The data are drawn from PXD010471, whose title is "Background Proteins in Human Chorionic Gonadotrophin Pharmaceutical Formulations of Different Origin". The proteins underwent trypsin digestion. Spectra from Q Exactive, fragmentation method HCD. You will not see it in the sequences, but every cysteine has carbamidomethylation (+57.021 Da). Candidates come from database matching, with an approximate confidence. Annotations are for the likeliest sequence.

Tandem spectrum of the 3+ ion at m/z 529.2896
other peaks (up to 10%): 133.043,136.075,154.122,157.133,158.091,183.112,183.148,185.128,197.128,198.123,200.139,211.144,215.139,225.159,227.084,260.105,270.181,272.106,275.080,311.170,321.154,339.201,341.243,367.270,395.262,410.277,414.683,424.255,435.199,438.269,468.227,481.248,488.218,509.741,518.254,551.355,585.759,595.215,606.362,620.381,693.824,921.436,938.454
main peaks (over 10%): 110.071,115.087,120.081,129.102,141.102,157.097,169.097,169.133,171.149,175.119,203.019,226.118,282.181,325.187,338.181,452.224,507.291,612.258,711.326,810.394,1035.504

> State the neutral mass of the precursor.
1584.847 Da, from (m/z − 1.00728) × 3.

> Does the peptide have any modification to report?
No, nothing to report.

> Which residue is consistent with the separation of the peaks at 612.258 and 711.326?
The gap comes to 99.068. The residue that fits is valine (V), residue mass 99.068.

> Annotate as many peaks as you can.
175.119 -> y1 +R | 338.181 -> y2 +Y | 452.224 -> y3 +N | 612.258 -> y4 +C | 711.326 -> y5 +V | 810.394 -> y6 +V | 938.454 -> y7 +Q | 1035.504 -> y8 +P | 518.254 -> y8(2+) | 157.097 -> b2 +GV | 270.181 -> b3 +L | 438.269 -> b5 +PA | 551.355 -> b6 +L | 158.091 -> y1-NH3 | 321.154 -> y2-NH3 | 435.199 -> y3-NH3 | 921.436 -> y7-NH3 | 509.741 -> y8-NH3(2+) | 129.102 -> a2 | 410.277 -> a5 | 141.102 -> internal PA-CO | 157.133 -> internal AL-CO | 169.097 -> internal PA | 183.148 -> internal LP-CO | 185.128 -> internal AL | 198.123 -> internal PQ-CO | 211.144 -> internal LP | 226.118 -> internal PQ | 260.105 -> internal VC | 275.080 -> internal CN | 282.181 -> internal LPA | 325.187 -> internal PQV | 339.201 -> internal LPQ | 395.262 -> internal LPAL | 424.255 -> internal PQVV | 507.291 -> internal PALPQ | 606.362 -> internal PALPQV | 133.043 -> imm(C(cam)) | 136.075 -> imm(Y)

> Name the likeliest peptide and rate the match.
GVLPALPQVVCNYR (99%)

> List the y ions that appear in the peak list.
y1, y2, y3, y4, y5, y6, y7 and y8.

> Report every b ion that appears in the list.
b2, b3, b5 and b6.

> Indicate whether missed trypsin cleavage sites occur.
No site was missed.